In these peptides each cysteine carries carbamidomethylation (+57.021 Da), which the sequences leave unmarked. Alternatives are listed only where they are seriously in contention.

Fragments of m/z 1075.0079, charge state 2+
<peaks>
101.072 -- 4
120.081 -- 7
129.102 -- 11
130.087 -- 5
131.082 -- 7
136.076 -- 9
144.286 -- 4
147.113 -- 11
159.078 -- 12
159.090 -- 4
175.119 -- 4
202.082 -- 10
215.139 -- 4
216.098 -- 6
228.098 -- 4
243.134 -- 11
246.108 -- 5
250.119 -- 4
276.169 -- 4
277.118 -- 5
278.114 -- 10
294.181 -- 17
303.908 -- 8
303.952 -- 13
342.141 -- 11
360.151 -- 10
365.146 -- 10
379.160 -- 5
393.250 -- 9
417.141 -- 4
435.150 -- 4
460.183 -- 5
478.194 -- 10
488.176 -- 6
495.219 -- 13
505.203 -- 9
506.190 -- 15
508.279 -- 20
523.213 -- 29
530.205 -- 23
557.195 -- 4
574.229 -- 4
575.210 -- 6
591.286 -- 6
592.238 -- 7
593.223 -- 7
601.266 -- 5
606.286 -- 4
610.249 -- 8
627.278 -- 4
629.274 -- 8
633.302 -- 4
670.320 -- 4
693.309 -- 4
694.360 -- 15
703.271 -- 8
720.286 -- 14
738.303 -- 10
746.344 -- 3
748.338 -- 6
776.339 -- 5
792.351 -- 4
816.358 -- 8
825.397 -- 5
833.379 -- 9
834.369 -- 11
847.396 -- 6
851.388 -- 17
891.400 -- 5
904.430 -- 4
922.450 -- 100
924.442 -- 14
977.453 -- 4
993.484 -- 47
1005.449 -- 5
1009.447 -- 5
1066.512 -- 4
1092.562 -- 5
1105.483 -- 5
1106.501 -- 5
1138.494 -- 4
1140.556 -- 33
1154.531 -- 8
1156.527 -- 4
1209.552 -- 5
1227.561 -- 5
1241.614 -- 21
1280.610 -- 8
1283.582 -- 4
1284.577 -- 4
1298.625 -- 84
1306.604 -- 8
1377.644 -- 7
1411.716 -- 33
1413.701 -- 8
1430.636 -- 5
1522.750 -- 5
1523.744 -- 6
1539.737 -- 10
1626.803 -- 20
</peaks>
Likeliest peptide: SASNYSQLGTFAPMWDVFK (firm, 99%)
PTMs: none
Calculated monoisotopic mass: 2147.9986 Da
Intensity explained: 78%
Bonds covered: 17 of 18
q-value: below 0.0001
Taxon: Mus musculus
Measured neutral mass: 2148.001 Da
Ions assigned: Q immonium (101.072), F immonium (120.081), y1-H2O (129.102), y1-NH3 (130.087), a2 (131.082), Y immonium (136.076), y1 (147.113), b2 (159.078), W immonium (159.090), SN internal (202.082), SQ internal (216.098), b3-H2O (228.098), b3 (246.108), NY-CO internal (250.119), y2-H2O (276.169), NY internal (278.114), y2 (294.181), b4-H2O (342.141), b4 (360.151), SNY internal (365.146), YSQ internal (379.160), y3 (393.250), a5 (495.219), b5-H2O (505.203), b5-NH3 (506.190), y4 (508.279), b5 (523.213), PMWD internal (530.205), b6-H2O (592.238), b6-NH3 (593.223), b6 (610.249), PMWDV internal (629.274), y5 (694.360), b7-H2O (720.286), b7 (738.303), PMWDVF internal (776.339), y6 (825.397), b8-H2O (833.379), b8-NH3 (834.369), b8 (851.388), b9-NH3 (891.400), y7-H2O (904.430), y7 (922.450), y8 (993.484), b10 (1009.447), prec-NH3^2 (1066.512), b11-H2O (1138.494), y9 (1140.556), b11 (1156.527), b12-H2O (1209.552), b12 (1227.561), y10 (1241.614), y11-H2O (1280.610), y11 (1298.625), b13-H2O (1306.604), y12 (1411.716), y13-NH3 (1522.750), y13-NH3 13C (1523.744), y13 (1539.737), y14 (1626.803)

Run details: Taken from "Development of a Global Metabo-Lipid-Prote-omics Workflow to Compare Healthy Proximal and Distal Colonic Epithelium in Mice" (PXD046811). Sample origin: Mus musculus. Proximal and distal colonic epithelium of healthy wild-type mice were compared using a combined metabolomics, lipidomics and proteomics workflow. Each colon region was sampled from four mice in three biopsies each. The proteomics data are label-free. Recorded for this sample: genotype: wild type; health: healthy. Digestion enzyme: trypsin. Instrument = Q Exactive HF-X; fragmentation = HCD.